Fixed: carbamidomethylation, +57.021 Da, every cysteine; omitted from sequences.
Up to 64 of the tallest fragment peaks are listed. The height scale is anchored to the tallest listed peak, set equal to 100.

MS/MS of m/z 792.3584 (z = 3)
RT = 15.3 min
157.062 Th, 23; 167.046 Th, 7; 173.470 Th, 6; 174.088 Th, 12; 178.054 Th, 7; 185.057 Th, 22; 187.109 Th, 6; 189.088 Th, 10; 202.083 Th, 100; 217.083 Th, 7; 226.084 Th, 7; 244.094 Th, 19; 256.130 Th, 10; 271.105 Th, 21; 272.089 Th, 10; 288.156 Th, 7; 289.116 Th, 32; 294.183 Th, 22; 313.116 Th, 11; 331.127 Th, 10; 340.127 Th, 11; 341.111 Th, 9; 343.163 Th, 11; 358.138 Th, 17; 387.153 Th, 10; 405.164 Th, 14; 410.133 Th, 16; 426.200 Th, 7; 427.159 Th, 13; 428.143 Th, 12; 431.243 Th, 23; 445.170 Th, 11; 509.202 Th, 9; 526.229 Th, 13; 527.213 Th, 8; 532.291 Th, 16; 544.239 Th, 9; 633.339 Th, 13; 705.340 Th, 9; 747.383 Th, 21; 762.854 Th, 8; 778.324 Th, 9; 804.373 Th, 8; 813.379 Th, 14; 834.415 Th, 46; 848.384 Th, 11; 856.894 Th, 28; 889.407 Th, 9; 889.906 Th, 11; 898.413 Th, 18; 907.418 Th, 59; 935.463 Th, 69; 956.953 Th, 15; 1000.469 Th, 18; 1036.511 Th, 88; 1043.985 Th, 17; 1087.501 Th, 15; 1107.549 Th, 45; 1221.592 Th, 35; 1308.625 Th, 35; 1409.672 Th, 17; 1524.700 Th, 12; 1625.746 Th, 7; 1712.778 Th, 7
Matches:
1) SNSSSVTSTDTSNATTSNTTHFK (99%)
Modified residues: none; Formula: C94H151N29O43; Monoisotopic mass: 2374.0521 Da; Share of listed intensity explained: 79%; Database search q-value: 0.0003; Protein match: S-layer protein (KsCSTR_09970, A0A6G7GLF5); Residues: 936-958; Neutral mass: 2374.053 Da; Peptide ends: one end was not made by the enzyme; Order taken from the database: S1-N2, F22-K23
Fragment matches: y(2) = 294.183, y(3) = 431.243, y(4) = 532.291, y(5) = 633.339, y(6) = 747.383, y(7) = 834.415, y(8) = 935.463, y(9) = 1036.511, y(10) = 1107.549, y(11) = 1221.592, y(12) = 1308.625, y(13) = 1409.672, y(13)²⁺ = 705.340, y(14) = 1524.700, y(14)²⁺ = 762.854, y(15) = 1625.746, y(15)²⁺ = 813.379, y(16) = 1712.778, y(16)²⁺ = 856.894, y(17)²⁺ = 907.418, y(18)²⁺ = 956.953, y(19)²⁺ = 1000.469, y(20)²⁺ = 1043.985, y(21)²⁺ = 1087.501, b(2) = 202.083, b(3) = 289.116, y(15)-H2O²⁺ = 804.373, y(16)-NH3²⁺ = 848.384, y(17)-H2O²⁺ = 898.413, b(2)-NH3 = 185.057, b(3)-H2O = 271.105, b(3)-NH3 = 272.089, b(4)-H2O = 358.138, b(5)-H2O = 445.170, b(6)-H2O = 544.239, a(2) = 174.088, internal SV = 187.109, internal TS = 189.088, internal TD = 217.083, internal SVT = 288.156, internal TSTD = 405.164

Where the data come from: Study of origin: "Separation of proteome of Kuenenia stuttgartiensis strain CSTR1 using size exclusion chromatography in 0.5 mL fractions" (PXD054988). Origin (species): Candidatus Kuenenia stuttgartensis. Conditions of this sample: run type: fraction series; strain: CSTR1; material: cell extract; extract: size exclusion fraction F3 (0.5 mL); fraction: F3. The proteins had been digested by trypsin. Instrument: Orbitrap Fusion (fragmentation by HCD).